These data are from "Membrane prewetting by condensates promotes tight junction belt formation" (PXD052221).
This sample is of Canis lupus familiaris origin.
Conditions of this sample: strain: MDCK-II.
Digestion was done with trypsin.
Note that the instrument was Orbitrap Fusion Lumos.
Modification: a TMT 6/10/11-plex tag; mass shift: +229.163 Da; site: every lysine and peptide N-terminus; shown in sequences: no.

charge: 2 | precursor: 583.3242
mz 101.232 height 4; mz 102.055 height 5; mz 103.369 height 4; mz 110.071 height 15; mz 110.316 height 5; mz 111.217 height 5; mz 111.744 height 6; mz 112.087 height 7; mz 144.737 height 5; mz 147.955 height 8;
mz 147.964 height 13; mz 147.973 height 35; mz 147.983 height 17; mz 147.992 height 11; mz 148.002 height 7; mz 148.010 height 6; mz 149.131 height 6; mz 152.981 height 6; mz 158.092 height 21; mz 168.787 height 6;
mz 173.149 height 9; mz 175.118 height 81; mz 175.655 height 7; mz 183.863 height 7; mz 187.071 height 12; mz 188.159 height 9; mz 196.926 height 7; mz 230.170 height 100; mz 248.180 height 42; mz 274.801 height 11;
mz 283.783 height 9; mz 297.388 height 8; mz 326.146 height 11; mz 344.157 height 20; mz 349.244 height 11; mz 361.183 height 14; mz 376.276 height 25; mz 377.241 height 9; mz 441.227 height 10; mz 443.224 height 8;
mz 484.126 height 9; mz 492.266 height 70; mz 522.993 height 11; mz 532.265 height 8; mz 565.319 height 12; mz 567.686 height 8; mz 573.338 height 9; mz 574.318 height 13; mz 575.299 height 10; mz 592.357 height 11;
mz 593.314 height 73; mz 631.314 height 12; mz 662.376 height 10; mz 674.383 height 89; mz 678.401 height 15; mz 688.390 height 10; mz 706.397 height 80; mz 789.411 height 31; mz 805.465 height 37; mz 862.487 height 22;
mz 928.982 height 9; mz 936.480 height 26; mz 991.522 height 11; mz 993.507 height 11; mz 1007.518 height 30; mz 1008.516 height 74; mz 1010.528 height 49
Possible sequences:
  FDTLVGER [99%]
Molecular formula: C49[13C]4H85N12[15N]O16
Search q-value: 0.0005
Matched peaks:
ion	m/z
immonium E	102.06
immonium R-NH3	112.09
y1-NH3	158.09
y1	175.12
int GE	187.07
tag ion	230.17
y3-NH3	344.16
a1	349.24
y3	361.18
b1	377.24
y4-NH3	443.22
b2	492.27
a3	565.32
y5	573.34
precursor-H2O++	574.32
b3-H2O	575.30
b3	593.31
y6	674.38
a4	678.40
b4-H2O	688.39
b4	706.40
y7	789.41
b5	805.47
b6	862.49
b7	991.52